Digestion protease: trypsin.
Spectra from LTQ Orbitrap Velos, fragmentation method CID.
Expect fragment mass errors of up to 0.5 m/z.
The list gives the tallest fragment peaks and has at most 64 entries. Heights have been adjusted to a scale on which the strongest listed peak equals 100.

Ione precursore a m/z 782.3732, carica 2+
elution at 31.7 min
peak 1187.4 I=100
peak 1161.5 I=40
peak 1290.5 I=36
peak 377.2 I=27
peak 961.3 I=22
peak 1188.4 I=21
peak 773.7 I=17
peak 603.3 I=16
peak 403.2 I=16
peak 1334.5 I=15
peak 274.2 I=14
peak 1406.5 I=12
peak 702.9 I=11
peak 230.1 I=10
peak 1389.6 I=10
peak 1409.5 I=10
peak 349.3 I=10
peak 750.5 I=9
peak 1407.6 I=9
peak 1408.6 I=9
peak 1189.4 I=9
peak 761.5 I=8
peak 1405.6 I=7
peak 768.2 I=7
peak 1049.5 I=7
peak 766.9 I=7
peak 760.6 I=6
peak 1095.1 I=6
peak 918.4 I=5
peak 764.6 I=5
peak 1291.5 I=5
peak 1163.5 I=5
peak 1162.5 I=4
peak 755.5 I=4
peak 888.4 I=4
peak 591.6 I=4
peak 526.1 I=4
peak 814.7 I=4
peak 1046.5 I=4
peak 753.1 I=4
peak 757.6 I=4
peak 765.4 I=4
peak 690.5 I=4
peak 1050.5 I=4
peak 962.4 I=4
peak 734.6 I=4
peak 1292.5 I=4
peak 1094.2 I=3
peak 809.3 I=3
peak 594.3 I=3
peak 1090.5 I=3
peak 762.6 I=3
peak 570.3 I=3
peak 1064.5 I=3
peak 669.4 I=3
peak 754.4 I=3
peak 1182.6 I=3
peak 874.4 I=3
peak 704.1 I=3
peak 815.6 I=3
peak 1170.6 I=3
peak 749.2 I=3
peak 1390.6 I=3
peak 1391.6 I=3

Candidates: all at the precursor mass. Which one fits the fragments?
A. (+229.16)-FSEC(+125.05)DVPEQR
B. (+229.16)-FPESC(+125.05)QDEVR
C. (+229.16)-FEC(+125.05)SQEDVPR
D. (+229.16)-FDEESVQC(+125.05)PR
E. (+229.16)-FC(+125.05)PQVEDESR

B, (+229.16)-FPESC(+125.05)QDEVR. Compare the matched b and y ions: 4 for A, 15 for B, 6 for C, 8 for D and 5 for E.

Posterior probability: 99%
What each peak is: 274.2: y2, 349.3: a1, 377.2: b1, 403.2: y3, 594.3: y9++, 603.3: b3, 690.5: b4, 773.7: p-H2O++, 874.4: y6, 918.4: b5, 961.3: y7, 962.4: y7 13C, 1046.5: b6, 1090.5: y8, 1161.5: b7, 1162.5: b7 13C, 1187.4: y9, 1188.4: y9 13C, 1290.5: b8, 1291.5: b8 13C, 1389.6: b9, 1390.6: b9 13C